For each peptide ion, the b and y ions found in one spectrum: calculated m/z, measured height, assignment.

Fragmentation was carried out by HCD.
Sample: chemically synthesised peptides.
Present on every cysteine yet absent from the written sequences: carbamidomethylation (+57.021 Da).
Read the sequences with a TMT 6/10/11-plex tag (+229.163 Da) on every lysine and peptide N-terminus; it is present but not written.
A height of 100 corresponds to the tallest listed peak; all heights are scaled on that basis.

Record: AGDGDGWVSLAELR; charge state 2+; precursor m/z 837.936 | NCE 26
175.119 24 y1+
288.203 65 y2+
301.207 15 b1+
358.229 5 b2+
417.246 3 y3+
473.256 100 b3+
488.283 3 y4+
530.277 2 b4+
601.367 3 y5+
645.304 93 b5+
688.399 8 y6+
787.467 7 y7+
888.405 10 b7+
973.547 2 y8+
987.473 15 b8+
1030.568 81 y9+
1074.505 6 b9+
1145.595 2 y10+
1187.589 7 b10+
1202.616 66 y11+
1258.627 8 b11+
1317.643 3 y12+
1374.665 12 y13+
1387.669 36 b12+
1500.753 10 b13+

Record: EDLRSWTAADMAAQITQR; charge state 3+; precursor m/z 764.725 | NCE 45
175.119 61 y1+
303.178 12 y2+
359.213 25 b1+
372.216 10 b4++
404.225 13 y3+
415.732 3 b5++
474.240 100 b2+
508.772 2 b6++
517.309 10 y4+
587.324 14 b3+
594.814 6 b8++
630.333 9 b9++
645.368 5 y5+
687.846 89 b10++
716.405 10 y6+
743.425 3 b4+
753.366 12 b11++
775.375 2 y14++
787.442 10 y7+
788.885 9 b12++
824.404 2 b13++
830.457 3 b5+
888.433 3 b14++
909.968 2 y16++
918.483 16 y8+
1033.510 4 y9+
1104.547 5 y10+
1175.584 5 y11+
1276.631 3 y12+
1374.685 3 b10+

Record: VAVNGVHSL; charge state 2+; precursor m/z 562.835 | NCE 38
110.071 100 imm. H
132.102 3 y1+
219.134 4 y2+
329.239 12 b1+
356.193 21 y3+
400.276 13 b2+
453.772 21 b7++
497.288 13 b8++
499.344 15 b3+
613.387 13 b4+
670.409 78 b5+
769.477 69 b6+